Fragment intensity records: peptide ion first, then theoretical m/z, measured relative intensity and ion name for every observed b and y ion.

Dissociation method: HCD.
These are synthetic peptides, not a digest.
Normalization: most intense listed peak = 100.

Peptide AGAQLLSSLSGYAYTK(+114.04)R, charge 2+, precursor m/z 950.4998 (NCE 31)
- m_z 129.07, rel 5, annotation b2
- m_z 175.12, rel 11, annotation y1
- m_z 200.10, rel 22, annotation b3
- m_z 328.16, rel 35, annotation b4
- m_z 417.26, rel 7, annotation y2
- m_z 441.25, rel 46, annotation b5
- m_z 518.30, rel 15, annotation y3
- m_z 554.33, rel 20, annotation b6
- m_z 641.36, rel 7, annotation b7
- m_z 681.37, rel 19, annotation y4
- m_z 728.39, rel 5, annotation b8
- m_z 752.40, rel 24, annotation y5
- m_z 915.47, rel 15, annotation y6
- m_z 928.51, rel 5, annotation b10
- m_z 972.49, rel 48, annotation y7
- m_z 1059.52, rel 79, annotation y8
- m_z 1172.61, rel 32, annotation y9
- m_z 1219.63, rel 2, annotation b13
- m_z 1259.64, rel 42, annotation y10
- m_z 1346.67, rel 100, annotation y11
- m_z 1459.75, rel 43, annotation y12
- m_z 1572.84, rel 10, annotation y13

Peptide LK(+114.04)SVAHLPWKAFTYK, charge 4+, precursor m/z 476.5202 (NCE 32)
- m_z 147.11, rel 31, annotation y1
- m_z 310.18, rel 30, annotation y2
- m_z 315.17, rel 3, annotation y7(3+)
- m_z 347.52, rel 7, annotation y8(3+)
- m_z 356.23, rel 10, annotation b2
- m_z 375.72, rel 53, annotation b6(2+)
- m_z 379.22, rel 3, annotation y6(2+)
- m_z 411.22, rel 34, annotation y3
- m_z 430.90, rel 4, annotation y10(3+)
- m_z 432.26, rel 16, annotation b7(2+)
- m_z 443.26, rel 8, annotation b3
- m_z 449.26, rel 3, annotation b11(3+)
- m_z 454.58, rel 2, annotation y11(3+)
- m_z 472.26, rel 9, annotation y7(2+)
- m_z 480.78, rel 5, annotation b8(2+)
- m_z 487.61, rel 3, annotation y12(3+)
- m_z 516.62, rel 10, annotation y13(3+)
- m_z 520.78, rel 100, annotation y8(2+)
- m_z 558.29, rel 44, annotation y4
- m_z 573.82, rel 6, annotation b9(2+)
- m_z 577.32, rel 19, annotation y9(2+)
- m_z 597.33, rel 6, annotation y14(3+)
- m_z 613.37, rel 34, annotation b5
- m_z 629.33, rel 80, annotation y5
- m_z 637.87, rel 3, annotation b10(2+)
- m_z 645.85, rel 10, annotation y10(2+)
- m_z 681.37, rel 19, annotation y11(2+)
- m_z 730.91, rel 9, annotation y12(2+)
- m_z 750.43, rel 35, annotation b6
- m_z 757.42, rel 45, annotation y6
- m_z 774.42, rel 22, annotation y13(2+)
- m_z 863.51, rel 20, annotation b7
- m_z 943.50, rel 28, annotation y7
- m_z 1040.56, rel 53, annotation y8
- m_z 1153.64, rel 4, annotation y9

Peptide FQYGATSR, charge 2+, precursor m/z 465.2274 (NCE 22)
- m_z 276.13, rel 54, annotation b2
- m_z 327.66, rel 2, annotation y6(2+)
- m_z 363.20, rel 3, annotation y3
- m_z 391.69, rel 5, annotation y7(2+)
- m_z 434.24, rel 3, annotation y4
- m_z 439.20, rel 6, annotation b3
- m_z 491.26, rel 24, annotation y5
- m_z 654.32, rel 100, annotation y6
- m_z 782.38, rel 3, annotation y7

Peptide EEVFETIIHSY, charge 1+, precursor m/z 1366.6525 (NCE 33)
- m_z 259.09, rel 15, annotation b2
- m_z 358.16, rel 33, annotation b3
- m_z 406.17, rel 100, annotation y3
- m_z 505.23, rel 16, annotation b4
- m_z 519.26, rel 29, annotation y4
- m_z 632.34, rel 16, annotation y5
- m_z 634.27, rel 16, annotation b5
- m_z 733.39, rel 13, annotation y6
- m_z 735.32, rel 41, annotation b6
- m_z 848.40, rel 13, annotation b7
- m_z 961.49, rel 14, annotation b8
- m_z 1098.55, rel 21, annotation b9
- m_z 1185.58, rel 18, annotation b10

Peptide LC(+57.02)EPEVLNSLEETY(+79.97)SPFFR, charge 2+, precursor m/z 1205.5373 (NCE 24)
- m_z 274.12, rel 4, annotation b2
- m_z 403.16, rel 13, annotation b3
- m_z 566.31, rel 23, annotation y4
- m_z 629.26, rel 6, annotation b5
- m_z 653.34, rel 17, annotation y5
- m_z 728.33, rel 27, annotation b6
- m_z 841.41, rel 21, annotation b7
- m_z 896.37, rel 14, annotation y6
- m_z 955.46, rel 11, annotation b8
- m_z 997.42, rel 21, annotation y7
- m_z 1004.46, rel 100, annotation y16(2+)
- m_z 1068.98, rel 16, annotation y17(2+)
- m_z 1155.57, rel 5, annotation b10
- m_z 1255.50, rel 17, annotation y9
- m_z 1413.66, rel 5, annotation b12
- m_z 1455.62, rel 12, annotation y11
- m_z 1569.66, rel 25, annotation y12
- m_z 1682.75, rel 16, annotation y13

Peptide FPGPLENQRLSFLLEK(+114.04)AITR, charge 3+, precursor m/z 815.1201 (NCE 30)
- m_z 175.12, rel 6, annotation y1
- m_z 245.13, rel 18, annotation b2
- m_z 276.17, rel 6, annotation y2
- m_z 302.15, rel 9, annotation b3
- m_z 389.25, rel 6, annotation y3
- m_z 460.29, rel 6, annotation y4
- m_z 472.78, rel 6, annotation y7(2+)
- m_z 529.32, rel 3, annotation y8(2+)
- m_z 620.33, rel 7, annotation b11(2+)
- m_z 693.86, rel 4, annotation b12(2+)
- m_z 702.43, rel 10, annotation y5
- m_z 750.40, rel 7, annotation b13(2+)
- m_z 806.95, rel 6, annotation b14(2+)
- m_z 831.47, rel 19, annotation y6
- m_z 844.99, rel 6, annotation y13(2+)
- m_z 871.47, rel 6, annotation b15(2+)
- m_z 902.02, rel 18, annotation y14(2+)
- m_z 944.55, rel 15, annotation y7
- m_z 966.54, rel 19, annotation y15(2+)
- m_z 1023.08, rel 9, annotation y16(2+)
- m_z 1057.64, rel 9, annotation y8
- m_z 1071.61, rel 36, annotation y17(2+)
- m_z 1100.12, rel 100, annotation y18(2+)
- m_z 1148.64, rel 16, annotation y19(2+)

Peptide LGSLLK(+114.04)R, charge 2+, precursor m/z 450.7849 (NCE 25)
- m_z 171.11, rel 33, annotation b2
- m_z 175.12, rel 22, annotation y1
- m_z 258.14, rel 25, annotation b3
- m_z 322.22, rel 8, annotation y4(2+)
- m_z 365.73, rel 29, annotation y5(2+)
- m_z 371.23, rel 10, annotation b4
- m_z 394.24, rel 20, annotation y6(2+)
- m_z 417.26, rel 39, annotation y2
- m_z 484.31, rel 3, annotation b5
- m_z 530.34, rel 77, annotation y3
- m_z 643.42, rel 29, annotation y4
- m_z 726.45, rel 7, annotation b6
- m_z 730.46, rel 62, annotation y5
- m_z 787.48, rel 100, annotation y6

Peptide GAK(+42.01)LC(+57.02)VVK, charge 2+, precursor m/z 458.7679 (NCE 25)
- m_z 129.07, rel 20, annotation b2
- m_z 147.11, rel 26, annotation y1
- m_z 246.18, rel 14, annotation y2
- m_z 299.17, rel 66, annotation b3
- m_z 345.25, rel 9, annotation y3
- m_z 394.74, rel 86, annotation y6(2+)
- m_z 412.26, rel 7, annotation b4
- m_z 430.26, rel 22, annotation y7(2+)
- m_z 505.28, rel 41, annotation y4
- m_z 572.29, rel 4, annotation b5
- m_z 618.36, rel 100, annotation y5
- m_z 671.35, rel 8, annotation b6
- m_z 770.42, rel 7, annotation b7
- m_z 788.47, rel 56, annotation y6